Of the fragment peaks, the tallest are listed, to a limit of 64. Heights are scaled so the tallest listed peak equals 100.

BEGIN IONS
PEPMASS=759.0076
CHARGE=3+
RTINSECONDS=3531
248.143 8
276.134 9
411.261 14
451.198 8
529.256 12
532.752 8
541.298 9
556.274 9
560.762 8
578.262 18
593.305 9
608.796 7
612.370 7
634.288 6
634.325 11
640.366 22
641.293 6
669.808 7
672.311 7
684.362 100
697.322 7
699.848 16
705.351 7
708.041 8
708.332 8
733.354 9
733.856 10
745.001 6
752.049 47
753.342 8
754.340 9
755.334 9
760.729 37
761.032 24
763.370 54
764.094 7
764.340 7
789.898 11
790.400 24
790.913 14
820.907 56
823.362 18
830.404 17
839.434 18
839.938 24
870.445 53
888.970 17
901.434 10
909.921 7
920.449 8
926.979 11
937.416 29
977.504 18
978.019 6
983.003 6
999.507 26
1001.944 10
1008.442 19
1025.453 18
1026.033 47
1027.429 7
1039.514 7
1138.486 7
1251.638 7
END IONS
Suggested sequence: GQHEGSVSWGLEANDDMSLSR
Estimated confidence: highly likely, 90%
Modifications: none | Formula: C93H143N29O36S | Backbone bonds with an ion: 6 of 20
Interpreted peaks: 593.305 y5, 708.332 y6, 823.362 y7, 937.416 y8, 1008.442 y9, 1025.453 b10, 634.288 b12++, 669.808 b13++, 764.340 b8-H2O, 560.762 b11-H2O++, 753.342 precursor-NH3+++

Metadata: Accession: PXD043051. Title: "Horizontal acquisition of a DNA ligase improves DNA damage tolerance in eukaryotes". Sample organism: Adineta vaga. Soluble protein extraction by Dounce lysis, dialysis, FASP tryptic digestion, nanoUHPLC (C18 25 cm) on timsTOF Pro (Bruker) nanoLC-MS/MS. Conditions of this sample: material: whole animal soluble protein extract. The peptides come from proteins digested with trypsin. MS instrument: timsTOF Pro.